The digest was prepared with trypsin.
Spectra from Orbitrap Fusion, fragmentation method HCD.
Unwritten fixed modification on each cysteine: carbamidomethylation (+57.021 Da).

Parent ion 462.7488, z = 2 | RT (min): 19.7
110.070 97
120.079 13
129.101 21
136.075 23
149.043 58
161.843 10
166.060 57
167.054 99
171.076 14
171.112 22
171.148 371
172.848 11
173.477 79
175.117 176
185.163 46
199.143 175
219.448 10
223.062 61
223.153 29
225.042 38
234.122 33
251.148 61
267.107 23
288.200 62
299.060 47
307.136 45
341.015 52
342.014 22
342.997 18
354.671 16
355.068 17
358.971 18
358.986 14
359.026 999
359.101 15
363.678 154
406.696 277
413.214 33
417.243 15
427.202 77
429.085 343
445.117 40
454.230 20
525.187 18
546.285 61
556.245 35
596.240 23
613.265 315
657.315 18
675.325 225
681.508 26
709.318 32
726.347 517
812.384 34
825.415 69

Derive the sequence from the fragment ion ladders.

The precursor ion (m/z 462.7488, charge 2+) has a neutral mass of 923.483 Da.

Beginning at water plus a proton (19.018), read the y ions from the C-terminus:
y1 175.117: +156.099 = R
y3 427.202: +252.085 = possibly D + H
y4 556.245: +129.043 = E
y5 613.265: +57.020 = G
y6 726.347: +113.082 = L/I
y7 825.415: +99.068 = V
Whole peptide (MH+) minus the last y ion: 99.08 = V

These steps get as far as VVLGE[252.085]R, leaving the gaps open. Read L as L or I.

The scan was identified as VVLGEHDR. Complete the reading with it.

The gap of 252.085 is HD, calculated 252.086.
Its calculated mass is 923.482 Da, and the precursor gives 923.483.

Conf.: 0.99
Labelled peaks:
726.347 → y6
171.148 → a2
613.265 → y5
175.117 → y1
199.143 → b2
363.678 → y6++
110.070 → imm(H)
427.202 → y3
825.415 → y7
307.136 → y5++
556.245 → y4
413.214 → y7++
709.318 → y6-NH3
596.240 → y5-NH3
267.107 → internal EH
171.112 → internal LG
454.230 → precursor-NH3++
354.671 → y6-H2O++
Probably mixed in: IHEEEIR, charge 2, m/z 463.24; its peaks: b2 251.148, y2 288.200, y3 417.243, y4 546.285, y5 675.325, y6 812.384